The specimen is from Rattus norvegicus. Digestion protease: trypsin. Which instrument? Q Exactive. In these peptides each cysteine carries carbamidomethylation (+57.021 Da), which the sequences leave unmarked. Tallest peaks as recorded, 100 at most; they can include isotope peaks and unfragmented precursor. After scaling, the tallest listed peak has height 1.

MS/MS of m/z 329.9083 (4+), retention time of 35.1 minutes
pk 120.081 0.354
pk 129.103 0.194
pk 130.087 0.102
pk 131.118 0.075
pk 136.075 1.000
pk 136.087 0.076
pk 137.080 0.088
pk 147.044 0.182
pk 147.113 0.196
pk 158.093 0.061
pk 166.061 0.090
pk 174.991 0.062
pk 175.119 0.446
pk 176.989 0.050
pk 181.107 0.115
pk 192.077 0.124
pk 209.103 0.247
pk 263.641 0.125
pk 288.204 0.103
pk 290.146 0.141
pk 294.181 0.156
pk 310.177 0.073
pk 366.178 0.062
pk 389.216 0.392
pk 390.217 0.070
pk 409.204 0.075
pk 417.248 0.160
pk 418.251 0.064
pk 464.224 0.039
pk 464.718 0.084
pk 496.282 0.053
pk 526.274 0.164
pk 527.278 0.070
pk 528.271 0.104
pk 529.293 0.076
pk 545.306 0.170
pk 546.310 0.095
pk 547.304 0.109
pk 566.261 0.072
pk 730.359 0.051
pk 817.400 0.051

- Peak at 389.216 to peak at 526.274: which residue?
  The interval measures 137.058 and matches histidine (H), residue mass 137.059.

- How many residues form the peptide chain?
  Length: 11 residues.

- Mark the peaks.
  y1 +R	175.119
y2 +D	290.146
y3 +V	389.216
y4 +H	526.274
y4(2+)	263.641
y6 +GF	730.359
y7 +S	817.400
y7(2+)	409.204
y1-NH3	158.093
y8-H2O(2+)	464.224
y8-NH3(2+)	464.718
int AH-CO	181.107
int AH	209.103
imm. F	120.081
imm. Y	136.075
imm. Y M+1	137.080
y3 M+1	390.217
y4 M+1	527.278

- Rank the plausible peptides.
  YAHQSGFHVDR, probability 99%

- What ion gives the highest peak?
  What appears at m/z 136.075 is imm. Y, namely the immonium ion of tyrosine.

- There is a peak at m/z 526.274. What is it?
  The ion y4 accounts for m/z 526.274: the last 4 residues (HVDR), charge 1+.